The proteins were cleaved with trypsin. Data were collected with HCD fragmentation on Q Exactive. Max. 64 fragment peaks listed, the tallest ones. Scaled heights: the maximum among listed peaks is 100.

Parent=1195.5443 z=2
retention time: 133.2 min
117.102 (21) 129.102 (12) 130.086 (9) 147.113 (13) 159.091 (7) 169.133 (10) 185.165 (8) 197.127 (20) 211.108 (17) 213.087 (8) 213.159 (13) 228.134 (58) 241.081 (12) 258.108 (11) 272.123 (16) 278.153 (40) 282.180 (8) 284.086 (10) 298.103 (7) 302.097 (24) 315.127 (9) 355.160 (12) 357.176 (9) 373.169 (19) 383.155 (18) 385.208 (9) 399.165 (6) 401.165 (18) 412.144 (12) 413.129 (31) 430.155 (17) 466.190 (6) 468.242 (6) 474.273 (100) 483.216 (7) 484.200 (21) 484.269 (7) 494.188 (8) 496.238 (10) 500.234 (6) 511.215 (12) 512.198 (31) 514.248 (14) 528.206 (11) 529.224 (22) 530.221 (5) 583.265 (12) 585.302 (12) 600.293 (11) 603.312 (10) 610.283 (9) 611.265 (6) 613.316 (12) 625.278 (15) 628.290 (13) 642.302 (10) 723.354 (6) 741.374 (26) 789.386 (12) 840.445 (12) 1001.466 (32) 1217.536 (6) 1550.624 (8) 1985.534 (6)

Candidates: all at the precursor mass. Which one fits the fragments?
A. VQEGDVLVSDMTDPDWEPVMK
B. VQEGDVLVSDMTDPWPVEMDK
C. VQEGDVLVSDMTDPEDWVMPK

A
Matched ions (b and y): 14 for A, 10 for B and 11 for C.

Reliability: confident
Marked peaks:
y4: 474.273
b2: 228.134
y2: 278.153
y8: 1001.466
b5-NH3: 512.198
b7: 741.374
int. EGD: 302.097
b5: 529.224
int. PV: 197.127
int. EGDV: 401.165
int. QEGD: 430.155
b2-NH3: 211.108
int. GDV: 272.123
y1: 147.113
int. VL: 213.159
b6: 628.290
y6: 789.386
b5-H2O: 511.215
y1-H2O: 129.102
y5-H2O: 585.302
b8: 840.445
int. QE: 258.108
int. PDWE: 528.206
a6: 600.293
int. PV-CO: 169.133
y5: 603.312
int. EGD-H2O: 284.086
int. GDVL: 385.208
b3: 357.176
b6-H2O: 610.283
int. QEG: 315.127
y1-NH3: 130.086
y13: 1550.624
int. VL-CO: 185.165
int. DP: 213.087
immonium W: 159.091
b7-H2O: 723.354
int. PDW: 399.165
b6-NH3: 611.265
y10: 1217.536